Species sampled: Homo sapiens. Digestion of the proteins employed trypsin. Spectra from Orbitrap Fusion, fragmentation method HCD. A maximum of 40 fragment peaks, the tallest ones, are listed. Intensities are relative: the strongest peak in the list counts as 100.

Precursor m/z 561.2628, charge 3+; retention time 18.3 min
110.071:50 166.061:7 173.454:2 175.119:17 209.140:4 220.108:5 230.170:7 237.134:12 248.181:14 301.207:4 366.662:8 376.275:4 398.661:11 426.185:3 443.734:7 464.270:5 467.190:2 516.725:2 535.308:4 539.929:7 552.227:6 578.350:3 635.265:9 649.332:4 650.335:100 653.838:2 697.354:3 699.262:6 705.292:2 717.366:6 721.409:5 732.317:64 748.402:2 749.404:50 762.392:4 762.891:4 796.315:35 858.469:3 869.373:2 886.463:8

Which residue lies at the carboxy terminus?
Arginine, i.e. R.

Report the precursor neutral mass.
Mass (neutral) 1680.767 Da, computed as (m/z − 1.00728) × 3.

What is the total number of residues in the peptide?
Number of residues: 12.

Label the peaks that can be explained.
- imm. H, 110.07
- y1, 175.12
- int. VH-CO, 209.14
- tag ion, 230.17
- int. VH, 237.13
- b1, 301.21
- y6-CH4SO(2+), 366.66
- y6(2+), 398.66
- b6(2+), 443.73
- b2, 464.27
- y7(2+), 467.19
- y8(2+), 516.73
- b3, 535.31
- prec-CH4SO(3+), 539.93
- y4, 552.23
- y5-CH4SO, 635.27
- b4, 650.34
- y5, 699.26
- a5, 721.41
- y6-CH4SO, 732.32
- b5, 749.40
- y6, 796.32
- a6, 858.47
- y7-CH4SO, 869.37
- b6, 886.46

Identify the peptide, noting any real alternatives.
[TMT6plex]-AYADVHPM[Oxidation]MMDR
Match confidence: 0.85
Lower-ranked matches: [TMT6plex]-AYADVHPMMM[Oxidation]DR (prob. 0.10)

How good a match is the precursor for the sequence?
Error +2.4 ppm vs. calculated m/z 561.2614.

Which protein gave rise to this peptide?
Carboxypeptidase Z (CPZ, Q66K79), residues 417 to 428.

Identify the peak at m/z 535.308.
m/z 535.308 represents b3, namely the first 3 residues (AYA), charge 1+.